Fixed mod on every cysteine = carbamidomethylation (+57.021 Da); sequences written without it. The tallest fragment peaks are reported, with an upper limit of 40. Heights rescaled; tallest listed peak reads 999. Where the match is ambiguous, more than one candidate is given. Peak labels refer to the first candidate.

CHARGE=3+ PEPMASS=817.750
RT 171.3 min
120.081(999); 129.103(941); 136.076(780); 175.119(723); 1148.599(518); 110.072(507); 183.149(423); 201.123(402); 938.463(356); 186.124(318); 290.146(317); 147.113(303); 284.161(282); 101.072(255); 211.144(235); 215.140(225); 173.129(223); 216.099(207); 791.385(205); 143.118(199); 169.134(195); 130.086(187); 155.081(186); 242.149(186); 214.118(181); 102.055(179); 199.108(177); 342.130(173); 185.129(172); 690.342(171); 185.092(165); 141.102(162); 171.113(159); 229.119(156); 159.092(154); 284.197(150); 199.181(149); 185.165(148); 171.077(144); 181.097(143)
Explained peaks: 175.119 y1, 290.146 y2, 690.342 y6, 791.385 y7, 938.463 y8, 1148.599 y10, 171.077 b2-H2O, 284.161 b3-H2O, 101.072 imm(Q), 120.081 imm(F)
Suggested sequence: STIAAPTSSALSSQPIFTTAIDDR at M+1
Posterior probability: 75%
Other candidates: STIAAPTSSALSSQ(deam)PIFTTAIDDR - 15%
The 1 Da shift has two readings: isotope or deamidation.
Source protein: Eukaryotic translation initiation factor 4 gamma 3 (EIF4G3, O43432); Position in protein: 277-300; Observed mass: 2450.228 Da (M+1 peak)

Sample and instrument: Species: Homo sapiens. Experimental condition: strain: HUVEC (primary human umbilical vein endothelial cells); material: endothelial cells; treatment: interleukin 1-beta; extract: nuclear protein fraction; method: label-free DDA, Q Exactive. The proteins had been digested by trypsin. Fragmented using HCD.